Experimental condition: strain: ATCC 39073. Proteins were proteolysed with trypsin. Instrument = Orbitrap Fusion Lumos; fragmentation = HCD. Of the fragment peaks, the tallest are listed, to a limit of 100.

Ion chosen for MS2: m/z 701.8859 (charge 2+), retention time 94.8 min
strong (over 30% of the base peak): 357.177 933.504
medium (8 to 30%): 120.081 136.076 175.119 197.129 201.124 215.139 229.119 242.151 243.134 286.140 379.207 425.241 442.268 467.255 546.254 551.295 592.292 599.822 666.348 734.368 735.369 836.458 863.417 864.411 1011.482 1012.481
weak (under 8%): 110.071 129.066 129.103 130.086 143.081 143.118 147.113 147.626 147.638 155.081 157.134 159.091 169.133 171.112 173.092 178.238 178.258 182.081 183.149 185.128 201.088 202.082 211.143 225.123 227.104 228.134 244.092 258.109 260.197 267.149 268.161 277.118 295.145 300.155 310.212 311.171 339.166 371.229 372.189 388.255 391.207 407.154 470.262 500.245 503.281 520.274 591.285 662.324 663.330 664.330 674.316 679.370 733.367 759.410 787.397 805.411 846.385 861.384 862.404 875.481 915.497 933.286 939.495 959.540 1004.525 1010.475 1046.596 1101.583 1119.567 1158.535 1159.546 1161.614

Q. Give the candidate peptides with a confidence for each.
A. AGLDLPGLYDQLK
P(correct): 0.99

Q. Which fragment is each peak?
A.
- 147.113: y1 +K
- 260.197: y2 +L
- 388.255: y3 +Q
- 503.281: y4 +D
- 666.348: y5 +Y
- 836.458: y7 +GL
- 933.504: y8 +P
- 467.255: y8²⁺
- 1046.596: y9 +L
- 1161.614: y10 +D
- 129.066: b2 +AG
- 242.151: b3 +L
- 357.177: b4 +D
- 470.262: b5 +L
- 129.103: y1-H2O
- 130.086: y1-NH3
- 371.229: y3-NH3
- 915.497: y8-H2O
- 339.166: b4-H2O
- 442.268: a5
- 286.140: GLD internal
- 407.154: YDQ internal
- 546.254: PGLYD internal
- 674.316: PGLYDQ internal
- 136.076: Imm-Y

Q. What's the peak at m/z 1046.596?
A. m/z 1046.596 = y9; the last 9 residues (LPGLYDQLK), charge 1+.

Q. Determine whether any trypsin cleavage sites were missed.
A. Missed cleavages: none.